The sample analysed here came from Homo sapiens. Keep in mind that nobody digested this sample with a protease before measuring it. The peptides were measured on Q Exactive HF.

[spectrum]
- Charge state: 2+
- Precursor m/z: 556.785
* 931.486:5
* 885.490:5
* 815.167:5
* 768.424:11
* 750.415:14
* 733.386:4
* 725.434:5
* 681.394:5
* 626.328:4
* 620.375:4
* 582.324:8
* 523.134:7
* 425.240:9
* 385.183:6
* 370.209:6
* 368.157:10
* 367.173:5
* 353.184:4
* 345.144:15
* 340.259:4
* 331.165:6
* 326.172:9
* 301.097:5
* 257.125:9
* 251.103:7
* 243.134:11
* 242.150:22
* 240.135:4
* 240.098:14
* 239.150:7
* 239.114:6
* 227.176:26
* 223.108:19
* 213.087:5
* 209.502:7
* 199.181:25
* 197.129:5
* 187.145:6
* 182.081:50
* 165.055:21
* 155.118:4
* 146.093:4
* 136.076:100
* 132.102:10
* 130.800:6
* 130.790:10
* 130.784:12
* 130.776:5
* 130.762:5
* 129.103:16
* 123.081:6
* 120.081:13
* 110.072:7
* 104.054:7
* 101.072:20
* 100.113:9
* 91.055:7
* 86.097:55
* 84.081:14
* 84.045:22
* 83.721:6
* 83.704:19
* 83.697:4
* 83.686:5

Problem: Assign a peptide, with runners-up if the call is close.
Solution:
  KQPDLVSYY [secure]

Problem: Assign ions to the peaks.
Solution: 84.045 -> immonium Q-NH3; 84.081 -> immonium K-NH3; 86.097 -> immonium L/I; 101.072 -> immonium Q; 136.076 -> immonium Y; 182.081 -> y1; 239.150 -> b2-H2O; 240.135 -> b2-NH3; 326.172 -> int PDL; 345.144 -> y2; 425.240 -> int PDLV; 582.324 -> b5; 681.394 -> b6; 750.415 -> b7-H2O; 768.424 -> b7; 931.486 -> b8

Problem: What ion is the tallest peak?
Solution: The peak at m/z 136.076 is assigned to immonium Y, which represents the immonium ion of tyrosine.